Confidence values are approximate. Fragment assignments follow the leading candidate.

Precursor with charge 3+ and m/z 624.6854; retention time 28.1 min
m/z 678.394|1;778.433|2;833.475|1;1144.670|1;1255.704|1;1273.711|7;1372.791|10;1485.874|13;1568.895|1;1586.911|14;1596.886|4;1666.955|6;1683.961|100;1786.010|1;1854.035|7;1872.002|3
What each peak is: y11 at 1144.670, y12 +E at 1273.711, y13 +V at 1372.791, y14 +L at 1485.874, y15 +T at 1586.911, y16 +P at 1683.961, y12-18 at 1255.704, y15-18 at 1568.895, y16-18^2 at 833.475
ID: STPTLVEVSRNLGKVGSK (confidence 0.90)
PTMs: none | Theoretical neutral mass: 1871.0476 Da | Intensity explained: 86% | Protein match: Albumin (ALB, P02768) | Protein positions: 443-460

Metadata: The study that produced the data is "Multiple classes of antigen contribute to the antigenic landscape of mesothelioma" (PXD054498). The sample analysed here came from Homo sapiens. Conditions of this sample: material: pleural effusion cells; clinical group: epithelioid malignant pleural mesothelioma; extract: HLA class I peptides (W6/32 immunoprecipitation). Proteolytic digestion was not part of the sample preparation. Mass spectrometer: Bruker Daltonics timsTOF series.